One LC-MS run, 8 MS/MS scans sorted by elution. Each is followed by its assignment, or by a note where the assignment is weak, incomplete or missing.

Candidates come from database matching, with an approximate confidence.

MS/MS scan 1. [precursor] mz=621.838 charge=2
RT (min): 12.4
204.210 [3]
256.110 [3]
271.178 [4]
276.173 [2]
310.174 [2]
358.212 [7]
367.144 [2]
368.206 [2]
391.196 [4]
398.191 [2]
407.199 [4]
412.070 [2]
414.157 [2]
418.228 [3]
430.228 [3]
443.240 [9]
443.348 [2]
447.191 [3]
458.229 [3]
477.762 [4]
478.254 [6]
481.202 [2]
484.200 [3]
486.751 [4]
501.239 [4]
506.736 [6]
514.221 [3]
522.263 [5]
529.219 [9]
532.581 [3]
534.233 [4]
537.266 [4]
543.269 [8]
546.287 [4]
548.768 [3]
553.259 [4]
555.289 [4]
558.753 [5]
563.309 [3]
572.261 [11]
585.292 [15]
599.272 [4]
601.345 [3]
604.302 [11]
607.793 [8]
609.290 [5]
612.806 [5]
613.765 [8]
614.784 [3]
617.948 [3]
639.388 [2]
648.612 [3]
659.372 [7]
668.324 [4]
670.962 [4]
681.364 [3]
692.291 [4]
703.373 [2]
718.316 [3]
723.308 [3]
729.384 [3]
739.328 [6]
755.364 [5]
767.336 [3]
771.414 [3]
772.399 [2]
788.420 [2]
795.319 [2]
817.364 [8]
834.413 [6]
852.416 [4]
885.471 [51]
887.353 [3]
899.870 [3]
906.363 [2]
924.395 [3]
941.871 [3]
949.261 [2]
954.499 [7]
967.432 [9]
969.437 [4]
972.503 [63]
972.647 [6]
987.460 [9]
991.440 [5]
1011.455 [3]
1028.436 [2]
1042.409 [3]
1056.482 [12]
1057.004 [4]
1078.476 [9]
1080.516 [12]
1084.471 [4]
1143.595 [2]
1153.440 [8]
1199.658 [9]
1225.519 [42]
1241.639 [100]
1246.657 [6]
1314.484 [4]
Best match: VK(+43.01)SPELQAEAK - good
Formula: C53H91N15O19
Calculated mass: 1241.6616 Da
Cleavages seen: 7 of 10
Taxon: Homo sapiens
Peak assignments: 972.503 is y9+ | 885.471 is y8+ | 443.240 is y8++ | 954.499 is y9-H2O+ | 659.372 is y6+ | 358.212 is b3+ | 668.324 is int(PELQAE) | 271.178 is b2+ | 486.751 is y9++ | 546.287 is y5+ | 563.309 is y10-H2O++ | 418.228 is y4+ | 1143.595 is y10+ | 788.420 is y7+

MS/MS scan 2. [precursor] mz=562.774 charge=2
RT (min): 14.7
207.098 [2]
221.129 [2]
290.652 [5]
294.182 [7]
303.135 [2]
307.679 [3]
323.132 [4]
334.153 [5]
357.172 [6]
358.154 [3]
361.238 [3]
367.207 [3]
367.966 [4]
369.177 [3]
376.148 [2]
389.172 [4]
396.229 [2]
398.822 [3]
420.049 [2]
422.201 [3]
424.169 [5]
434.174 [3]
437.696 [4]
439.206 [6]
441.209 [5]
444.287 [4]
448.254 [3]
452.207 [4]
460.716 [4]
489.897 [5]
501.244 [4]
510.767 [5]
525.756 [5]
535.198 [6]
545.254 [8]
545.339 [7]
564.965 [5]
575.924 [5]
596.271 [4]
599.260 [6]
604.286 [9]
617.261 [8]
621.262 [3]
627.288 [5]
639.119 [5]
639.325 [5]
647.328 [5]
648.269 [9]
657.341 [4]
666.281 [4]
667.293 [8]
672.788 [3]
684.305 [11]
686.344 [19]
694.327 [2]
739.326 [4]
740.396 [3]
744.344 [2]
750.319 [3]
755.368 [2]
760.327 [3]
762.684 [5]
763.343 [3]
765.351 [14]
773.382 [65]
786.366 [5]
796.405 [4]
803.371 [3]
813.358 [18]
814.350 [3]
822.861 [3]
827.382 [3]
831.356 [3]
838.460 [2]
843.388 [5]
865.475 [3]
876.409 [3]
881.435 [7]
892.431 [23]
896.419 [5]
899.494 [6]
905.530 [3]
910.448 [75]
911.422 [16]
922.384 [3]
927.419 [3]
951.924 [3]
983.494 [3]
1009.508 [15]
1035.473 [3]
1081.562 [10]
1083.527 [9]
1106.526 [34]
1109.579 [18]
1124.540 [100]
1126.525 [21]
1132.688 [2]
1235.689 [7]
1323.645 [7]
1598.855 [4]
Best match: N(+0.98)VHSGSTFFK - firm
Formula: C51H73N13O16
Calculated mass: 1123.5298 Da
Cleavages seen: 6 of 9
Taxon: Homo sapiens
Peak assignments: 1124.540 is precursor+ | 910.448 is y8+ | 773.382 is y7+ | 892.431 is y8-H2O+ | 686.344 is y6+ | 813.358 is b8-H2O+ | 1009.508 is y9+ | 684.305 is b7+ | 294.182 is y2+ | 334.153 is b3-H2O+ | 666.281 is b7-H2O+ | 831.356 is b8+ | 803.371 is a8+ | 814.350 is b8-NH3+ | 755.368 is y7-H2O+

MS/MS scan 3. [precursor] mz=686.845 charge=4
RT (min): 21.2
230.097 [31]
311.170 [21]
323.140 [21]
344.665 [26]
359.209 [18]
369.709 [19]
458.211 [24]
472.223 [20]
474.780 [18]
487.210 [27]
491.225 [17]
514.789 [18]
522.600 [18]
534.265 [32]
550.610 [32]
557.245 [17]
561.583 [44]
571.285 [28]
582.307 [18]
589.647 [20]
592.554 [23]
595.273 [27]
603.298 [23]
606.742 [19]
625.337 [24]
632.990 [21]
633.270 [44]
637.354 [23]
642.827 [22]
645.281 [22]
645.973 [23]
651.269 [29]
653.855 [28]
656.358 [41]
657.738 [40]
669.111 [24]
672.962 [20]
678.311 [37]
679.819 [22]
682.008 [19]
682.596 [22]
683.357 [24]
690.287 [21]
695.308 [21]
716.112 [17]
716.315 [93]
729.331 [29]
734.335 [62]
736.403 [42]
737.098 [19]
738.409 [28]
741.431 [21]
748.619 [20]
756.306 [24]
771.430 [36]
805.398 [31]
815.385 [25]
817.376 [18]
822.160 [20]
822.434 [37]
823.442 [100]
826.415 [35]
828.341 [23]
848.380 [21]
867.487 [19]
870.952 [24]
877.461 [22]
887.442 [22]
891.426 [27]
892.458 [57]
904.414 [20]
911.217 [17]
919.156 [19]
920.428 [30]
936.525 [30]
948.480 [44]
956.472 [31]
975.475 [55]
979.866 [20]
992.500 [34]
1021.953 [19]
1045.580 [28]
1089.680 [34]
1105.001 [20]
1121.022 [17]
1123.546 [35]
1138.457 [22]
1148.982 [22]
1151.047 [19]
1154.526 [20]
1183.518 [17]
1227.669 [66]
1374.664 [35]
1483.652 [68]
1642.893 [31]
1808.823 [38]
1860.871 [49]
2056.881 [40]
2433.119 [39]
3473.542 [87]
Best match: AHYGGFTVQNEANKYQISVNK(+57.02)YR - speculative
Peak assignments: 823.442 is y6+ | 716.315 is b7-H2O+ | 1227.669 is y9+ | 734.335 is b7+ | 892.458 is y14++ | 633.270 is b6+ | 736.403 is y5+ | 1808.823 is b16+ | 826.415 is y13-H2O++ | 534.265 is int(NKYQ) | 956.472 is y15++ | 936.525 is y7+ | 815.385 is b8-H2O+ | 637.354 is y4+ | 682.596 is precursor-NH3++++ | 695.308 is b13++ | 472.223 is b9-H2O++

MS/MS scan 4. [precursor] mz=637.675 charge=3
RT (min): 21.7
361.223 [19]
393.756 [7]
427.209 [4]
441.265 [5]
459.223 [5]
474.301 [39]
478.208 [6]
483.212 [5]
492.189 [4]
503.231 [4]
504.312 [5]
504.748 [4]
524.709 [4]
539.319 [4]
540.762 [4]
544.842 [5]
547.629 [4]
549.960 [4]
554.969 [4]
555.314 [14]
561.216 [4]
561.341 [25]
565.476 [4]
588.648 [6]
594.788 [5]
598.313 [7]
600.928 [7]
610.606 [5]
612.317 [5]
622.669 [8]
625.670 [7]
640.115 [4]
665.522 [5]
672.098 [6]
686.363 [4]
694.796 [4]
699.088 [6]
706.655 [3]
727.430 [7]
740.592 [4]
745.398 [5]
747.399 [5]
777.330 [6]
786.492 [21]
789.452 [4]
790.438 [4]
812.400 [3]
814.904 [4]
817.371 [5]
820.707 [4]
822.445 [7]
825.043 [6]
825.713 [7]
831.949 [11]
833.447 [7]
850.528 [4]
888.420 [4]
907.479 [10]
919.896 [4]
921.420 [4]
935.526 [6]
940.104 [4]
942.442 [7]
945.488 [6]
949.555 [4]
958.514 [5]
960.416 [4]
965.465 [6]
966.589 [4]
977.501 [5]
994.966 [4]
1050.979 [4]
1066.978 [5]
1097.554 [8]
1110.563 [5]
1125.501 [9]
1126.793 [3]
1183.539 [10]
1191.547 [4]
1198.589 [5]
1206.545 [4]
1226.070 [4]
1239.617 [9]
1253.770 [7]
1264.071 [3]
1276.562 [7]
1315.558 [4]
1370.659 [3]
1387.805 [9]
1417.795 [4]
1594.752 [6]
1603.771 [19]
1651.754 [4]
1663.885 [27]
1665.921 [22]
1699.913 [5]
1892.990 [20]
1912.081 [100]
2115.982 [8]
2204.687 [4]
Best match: FTNDIKDAGYPKPIFK(+57.02) - speculative; else FTNDIKDAGYPK(+57.02)PIFK - speculative
The doubt is over which residue is modified.
Peak assignments (top candidate): 561.341 is y4+ | 786.492 is y6+ | 831.949 is y14++ | 588.648 is y15+++ | 817.371 is b7-NH3+ | 554.969 is y14+++ | 888.420 is b8-NH3+ | 949.555 is y7+

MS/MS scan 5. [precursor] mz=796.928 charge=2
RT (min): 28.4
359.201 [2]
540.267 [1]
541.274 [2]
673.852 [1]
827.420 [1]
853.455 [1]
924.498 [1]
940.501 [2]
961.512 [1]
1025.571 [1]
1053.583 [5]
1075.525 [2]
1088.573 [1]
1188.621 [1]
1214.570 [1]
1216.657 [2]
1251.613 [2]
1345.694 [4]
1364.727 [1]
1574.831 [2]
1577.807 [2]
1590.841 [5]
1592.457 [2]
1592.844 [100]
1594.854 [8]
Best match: RPW(+15.99)NVASLIYETK - speculative; else RP(+15.99)WNVASLIYETK - speculative
The doubt is over which residue is modified.
Peak assignments (top candidate): 1592.844 is precursor+ | 1053.583 is b9+ | 1345.694 is b11+ | 940.501 is b8+ | 1216.657 is b10+ | 540.267 is y4+ | 827.420 is b7+ | 924.498 is y8+ | 853.455 is y7+

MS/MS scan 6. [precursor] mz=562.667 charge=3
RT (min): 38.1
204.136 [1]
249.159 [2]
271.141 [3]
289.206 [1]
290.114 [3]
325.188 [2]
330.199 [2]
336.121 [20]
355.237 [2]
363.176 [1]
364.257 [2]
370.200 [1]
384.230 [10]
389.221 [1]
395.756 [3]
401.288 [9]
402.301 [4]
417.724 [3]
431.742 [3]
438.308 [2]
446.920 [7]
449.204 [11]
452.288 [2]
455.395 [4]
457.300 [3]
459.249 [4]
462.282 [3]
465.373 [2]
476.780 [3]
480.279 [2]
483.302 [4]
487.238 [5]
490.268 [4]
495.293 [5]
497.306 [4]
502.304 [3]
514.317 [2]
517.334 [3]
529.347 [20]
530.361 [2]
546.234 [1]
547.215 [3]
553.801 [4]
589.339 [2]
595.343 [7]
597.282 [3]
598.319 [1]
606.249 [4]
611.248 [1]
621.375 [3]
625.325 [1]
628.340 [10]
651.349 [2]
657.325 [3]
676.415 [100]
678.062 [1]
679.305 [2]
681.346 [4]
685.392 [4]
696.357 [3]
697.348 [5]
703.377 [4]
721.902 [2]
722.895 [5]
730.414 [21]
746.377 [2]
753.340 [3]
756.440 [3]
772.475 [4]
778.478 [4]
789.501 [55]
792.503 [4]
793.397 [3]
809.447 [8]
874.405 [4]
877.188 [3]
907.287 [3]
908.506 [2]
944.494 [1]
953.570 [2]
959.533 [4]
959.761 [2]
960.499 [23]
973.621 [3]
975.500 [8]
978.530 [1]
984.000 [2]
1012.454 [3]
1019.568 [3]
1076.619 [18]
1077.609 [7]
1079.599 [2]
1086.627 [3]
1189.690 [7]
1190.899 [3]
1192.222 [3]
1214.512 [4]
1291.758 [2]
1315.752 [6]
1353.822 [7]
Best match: no reliable match

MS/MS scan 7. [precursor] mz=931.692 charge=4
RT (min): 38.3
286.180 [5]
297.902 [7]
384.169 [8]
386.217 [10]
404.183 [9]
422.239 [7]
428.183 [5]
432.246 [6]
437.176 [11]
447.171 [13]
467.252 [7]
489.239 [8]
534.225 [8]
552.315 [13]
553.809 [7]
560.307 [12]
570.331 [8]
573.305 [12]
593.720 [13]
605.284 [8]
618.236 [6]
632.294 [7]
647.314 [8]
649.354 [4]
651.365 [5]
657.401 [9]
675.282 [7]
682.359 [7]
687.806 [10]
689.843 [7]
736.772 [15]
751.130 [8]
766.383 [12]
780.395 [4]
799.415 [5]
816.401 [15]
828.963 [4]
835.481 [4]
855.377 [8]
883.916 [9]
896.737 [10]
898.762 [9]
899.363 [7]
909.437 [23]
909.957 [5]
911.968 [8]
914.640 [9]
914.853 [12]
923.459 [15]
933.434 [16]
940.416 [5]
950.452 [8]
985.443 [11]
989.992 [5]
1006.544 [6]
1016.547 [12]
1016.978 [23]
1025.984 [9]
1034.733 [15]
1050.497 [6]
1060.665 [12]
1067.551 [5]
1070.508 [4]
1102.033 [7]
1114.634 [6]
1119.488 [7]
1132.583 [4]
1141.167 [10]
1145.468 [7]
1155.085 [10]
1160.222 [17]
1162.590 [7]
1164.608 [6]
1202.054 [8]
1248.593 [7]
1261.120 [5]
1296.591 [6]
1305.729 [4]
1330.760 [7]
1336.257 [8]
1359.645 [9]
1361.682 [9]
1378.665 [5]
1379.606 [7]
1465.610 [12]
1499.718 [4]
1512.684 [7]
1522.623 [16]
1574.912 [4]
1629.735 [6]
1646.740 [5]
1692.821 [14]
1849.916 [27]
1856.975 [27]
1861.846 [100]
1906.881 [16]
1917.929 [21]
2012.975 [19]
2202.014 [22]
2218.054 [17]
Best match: no confident match

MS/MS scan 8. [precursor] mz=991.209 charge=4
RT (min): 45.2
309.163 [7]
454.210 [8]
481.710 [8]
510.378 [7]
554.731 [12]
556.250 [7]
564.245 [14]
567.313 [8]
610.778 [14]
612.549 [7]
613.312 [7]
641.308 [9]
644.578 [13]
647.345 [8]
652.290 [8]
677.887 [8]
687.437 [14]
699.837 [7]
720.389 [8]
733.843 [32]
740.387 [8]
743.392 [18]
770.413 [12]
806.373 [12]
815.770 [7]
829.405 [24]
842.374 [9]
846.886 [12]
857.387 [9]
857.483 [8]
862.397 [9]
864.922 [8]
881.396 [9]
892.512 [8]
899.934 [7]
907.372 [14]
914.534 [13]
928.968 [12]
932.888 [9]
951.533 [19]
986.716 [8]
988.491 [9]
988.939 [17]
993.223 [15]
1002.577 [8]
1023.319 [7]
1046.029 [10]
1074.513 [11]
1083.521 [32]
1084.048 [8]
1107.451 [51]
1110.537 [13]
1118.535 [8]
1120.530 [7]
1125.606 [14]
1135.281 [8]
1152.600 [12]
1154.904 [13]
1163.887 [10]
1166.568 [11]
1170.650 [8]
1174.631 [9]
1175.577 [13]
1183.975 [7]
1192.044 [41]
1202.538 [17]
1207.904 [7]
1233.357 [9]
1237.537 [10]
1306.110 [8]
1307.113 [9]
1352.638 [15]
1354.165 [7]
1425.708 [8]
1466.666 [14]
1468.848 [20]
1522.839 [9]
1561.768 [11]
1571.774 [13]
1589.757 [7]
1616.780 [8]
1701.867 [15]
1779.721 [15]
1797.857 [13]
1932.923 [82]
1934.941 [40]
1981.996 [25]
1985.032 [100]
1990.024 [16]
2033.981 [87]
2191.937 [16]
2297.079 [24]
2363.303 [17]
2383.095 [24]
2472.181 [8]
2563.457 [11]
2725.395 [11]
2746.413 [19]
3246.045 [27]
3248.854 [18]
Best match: YRGDQDATMSILDISMMTGFAPDTDDLKQLAN(+0.98)GVDR - tentative; else YRGDQDATMSILDISMMTGFAPDTDDLKQ(+0.98)LANGVDR - speculative
The doubt is over which residue is modified.
Peak assignments (top candidate): 2033.981 is y19+ | 1932.923 is y18+ | 1107.451 is b10-H2O+ | 1192.044 is y22++ | 733.843 is b13++ | 829.405 is y15++ | 2383.095 is y22+ | 1466.666 is b13+ | 610.778 is b11-H2O++ | 554.731 is b10-NH3++ | 1074.513 is y20-NH3++ | 986.716 is precursor-H2O++++ | 864.922 is y16++ | 1306.110 is y24++

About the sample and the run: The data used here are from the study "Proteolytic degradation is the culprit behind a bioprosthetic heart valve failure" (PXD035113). Sample source (organism): Homo sapiens. Digestion enzyme: trypsin. MS used: maXis.